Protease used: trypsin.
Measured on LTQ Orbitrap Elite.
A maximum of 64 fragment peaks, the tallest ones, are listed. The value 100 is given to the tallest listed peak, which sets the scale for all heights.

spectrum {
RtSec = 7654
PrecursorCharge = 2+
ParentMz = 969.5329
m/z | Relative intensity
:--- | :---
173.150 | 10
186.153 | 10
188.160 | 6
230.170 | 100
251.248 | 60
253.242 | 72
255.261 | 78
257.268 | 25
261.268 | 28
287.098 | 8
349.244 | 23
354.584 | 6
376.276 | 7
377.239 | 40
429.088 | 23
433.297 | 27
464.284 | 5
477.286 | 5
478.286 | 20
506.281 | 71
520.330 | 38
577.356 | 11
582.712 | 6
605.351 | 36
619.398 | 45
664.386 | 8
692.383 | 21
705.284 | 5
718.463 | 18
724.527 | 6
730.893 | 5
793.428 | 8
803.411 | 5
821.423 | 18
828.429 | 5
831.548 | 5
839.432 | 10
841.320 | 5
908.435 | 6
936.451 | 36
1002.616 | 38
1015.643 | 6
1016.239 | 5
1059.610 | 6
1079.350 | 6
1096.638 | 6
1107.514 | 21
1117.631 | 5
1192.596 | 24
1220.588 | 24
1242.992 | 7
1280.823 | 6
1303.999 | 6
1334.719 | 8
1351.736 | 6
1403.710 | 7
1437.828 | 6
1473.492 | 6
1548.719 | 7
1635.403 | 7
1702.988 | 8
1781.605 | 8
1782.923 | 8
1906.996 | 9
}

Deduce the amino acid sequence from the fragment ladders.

The precursor, m/z 969.5329 with charge state 2+, has neutral mass 1937.051 Da.

We read the y series from the C-terminus, starting from water plus a proton (19.018):
y1 376.276: +357.258 = K(+229.16)
y2 433.297: +57.021 = G
y3 520.330: +87.033 = S
y4 619.398: +99.068 = V
y5 718.463: +99.065 = V
y6 831.548: +113.085 = L/I
y8 1002.616: +171.068 = a gap that fits G + N (order open)
y9 1117.631: +115.015 = a mass that would fit D
Mass difference, last y ion to MH+: 820.43 = an unassigned stretch

b ladder (N-terminus first), start = proton (1.007):
b1 377.239: +376.232 = F with the terminal +229.16
b2 506.281: +129.042 = E
b3 605.351: +99.070 = V
b4 692.383: +87.032 = S
b5 821.423: +129.040 = E
b6 936.451: +115.028 = a mass that would fit D
b8 1107.514: +171.063 = a gap that fits G + N (order open)
b9 1220.588: +113.074 = L/I

Result: (tmt)-FEVSE[115.028][171.063]LVVSGK(tmt), incomplete where a mass is shown. L = Leu or Ile.

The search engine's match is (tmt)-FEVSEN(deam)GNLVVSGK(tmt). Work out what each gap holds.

115.028 Da is N(deam), whose residues add up to 115.027.
171.063 Da is GN, whose residues add up to 171.064.
The whole peptide comes to 1937.051 Da, against 1937.051 measured.

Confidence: 0.99
Ion assignments: 230.170 is whole tag, 287.098 is internal N(deam)GN, 349.244 is a1+, 376.276 is y1+, 377.239 is b1+, 433.297 is y2+, 478.286 is a2+, 506.281 is b2+, 520.330 is y3+, 577.356 is a3+, 605.351 is b3+, 619.398 is y4+, 664.386 is a4+, 692.383 is b4+, 718.463 is y5+, 793.428 is a5+, 803.411 is b5-H2O+, 821.423 is b5+, 831.548 is y6+, 936.451 is b6+, 1002.616 is y8+, 1107.514 is b8+, 1117.631 is y9+, 1220.588 is b9+